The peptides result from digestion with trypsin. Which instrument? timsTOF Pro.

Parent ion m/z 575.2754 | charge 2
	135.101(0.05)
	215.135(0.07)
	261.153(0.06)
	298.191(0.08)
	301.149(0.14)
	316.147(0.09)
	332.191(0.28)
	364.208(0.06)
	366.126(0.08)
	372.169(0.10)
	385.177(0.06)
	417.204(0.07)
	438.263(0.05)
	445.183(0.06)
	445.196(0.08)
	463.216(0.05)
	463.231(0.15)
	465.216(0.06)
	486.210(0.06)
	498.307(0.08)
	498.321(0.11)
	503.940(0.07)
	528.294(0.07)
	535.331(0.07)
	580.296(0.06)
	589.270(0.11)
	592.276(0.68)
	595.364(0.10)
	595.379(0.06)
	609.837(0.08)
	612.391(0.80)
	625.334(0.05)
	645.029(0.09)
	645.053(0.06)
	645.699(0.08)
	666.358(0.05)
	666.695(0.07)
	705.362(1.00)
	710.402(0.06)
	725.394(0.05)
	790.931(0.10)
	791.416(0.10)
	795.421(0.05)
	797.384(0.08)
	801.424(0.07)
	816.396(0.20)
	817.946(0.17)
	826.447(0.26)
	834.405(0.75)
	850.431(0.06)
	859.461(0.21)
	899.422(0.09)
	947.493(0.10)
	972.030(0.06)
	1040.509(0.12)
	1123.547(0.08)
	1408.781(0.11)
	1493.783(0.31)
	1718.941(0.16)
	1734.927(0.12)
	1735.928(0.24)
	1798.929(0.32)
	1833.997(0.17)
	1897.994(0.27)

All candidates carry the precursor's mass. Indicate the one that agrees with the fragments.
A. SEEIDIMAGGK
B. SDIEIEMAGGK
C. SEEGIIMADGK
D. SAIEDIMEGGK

Option B. Matched ions (b and y): 3 for A, 9 for B, 0 for C and 1 for D.

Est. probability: 99%
Fragment ions:
- y3, 261.153
- b3, 316.147
- y4, 332.191
- b4, 445.196
- y5, 463.231
- y6, 592.276
- y7, 705.362
- y8-H2O, 816.396
- y8, 834.405
- y9, 947.493